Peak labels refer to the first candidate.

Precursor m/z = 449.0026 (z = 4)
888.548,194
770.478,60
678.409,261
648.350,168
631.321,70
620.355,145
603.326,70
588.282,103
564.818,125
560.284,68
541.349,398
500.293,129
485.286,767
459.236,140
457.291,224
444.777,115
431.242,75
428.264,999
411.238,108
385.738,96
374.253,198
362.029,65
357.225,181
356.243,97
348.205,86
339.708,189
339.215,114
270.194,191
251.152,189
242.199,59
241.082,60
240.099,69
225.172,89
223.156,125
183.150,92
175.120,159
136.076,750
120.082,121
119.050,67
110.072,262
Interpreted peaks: 175.120 y1; 428.264 y4; 541.349 y5; 678.409 y6; 339.708 y6 2+; 888.548 y8; 444.777 y8 2+; 270.194 b2; 357.225 b3; 485.286 b4; 648.350 b5; 411.238 y4-NH3; 500.293 y9-H2O 2+; 564.818 y10-NH3 2+; 339.215 b3-H2O; 631.321 b5-NH3; 242.199 a2; 457.291 a4; 620.355 a5; 223.156 internal LH-CO; 251.152 internal LH; 348.205 internal PLH; 110.072 immonium H; 136.076 immonium Y
Best candidate: RLSQYQEPLHLPGVR 99%
Formula: C80H129N25O22
Intensity explained: 80%
Protein match: Propionyl-CoA carboxylase alpha chain, mitochondrial (PCCA, P05165)
Position in protein: 416-430
Measured neutral mass: 1791.981 Da

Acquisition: Sampled organism(s): Homo sapiens. The spectra were recorded with HCD fragmentation.